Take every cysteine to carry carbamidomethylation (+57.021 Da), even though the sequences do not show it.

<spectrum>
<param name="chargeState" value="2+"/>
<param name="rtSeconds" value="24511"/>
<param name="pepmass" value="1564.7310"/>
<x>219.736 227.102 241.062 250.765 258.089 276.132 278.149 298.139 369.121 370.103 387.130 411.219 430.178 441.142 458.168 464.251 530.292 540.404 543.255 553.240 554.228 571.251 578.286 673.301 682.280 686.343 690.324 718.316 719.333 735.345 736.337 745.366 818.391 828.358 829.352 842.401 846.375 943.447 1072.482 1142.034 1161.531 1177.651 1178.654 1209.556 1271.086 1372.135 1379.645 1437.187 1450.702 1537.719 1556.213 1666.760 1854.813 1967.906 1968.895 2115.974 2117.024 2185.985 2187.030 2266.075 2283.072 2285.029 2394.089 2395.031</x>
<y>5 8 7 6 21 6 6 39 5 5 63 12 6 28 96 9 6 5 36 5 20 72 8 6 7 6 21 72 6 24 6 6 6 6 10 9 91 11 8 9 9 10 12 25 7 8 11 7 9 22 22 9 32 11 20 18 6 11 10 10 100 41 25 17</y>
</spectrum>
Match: CPEALFQPAFLGMESAGIHETTYNSVMK (confident, 99%)
PTMs: only the fixed ones; Calculated monoisotopic mass: 3127.4453 Da
Peak assignments:
278.149: y2
464.251: y4
578.286: y5
842.401: y7
943.447: y8
1072.482: y9
1209.556: y10
1379.645: y12
1450.702: y13
1537.719: y14
1666.760: y15
1854.813: y17
1967.906: y18
2283.072: y21
1142.034: y21^2+
258.089: b2
387.130: b3
458.168: b4
571.251: b5
718.316: b6
846.375: b7
1161.531: b10
2185.985: b20
2394.089: y22-17
1271.086: y23-17^2+
369.121: b3-18
553.240: b5-18
828.358: b7-18
829.352: b7-17
543.255: a5
690.324: a6
1556.213: p-17^2+
227.102: internal PE
276.132: internal FQ
298.139: internal PEA
411.219: internal PEAL
686.343: internal PEALFQ
1968.895: y18 isotope

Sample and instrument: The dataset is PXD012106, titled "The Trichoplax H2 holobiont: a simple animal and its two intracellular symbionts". The sample material stems from Trichoplax sp. H2. The protease here was trypsin. Mass spectrometer Q Exactive, fragmentation HCD.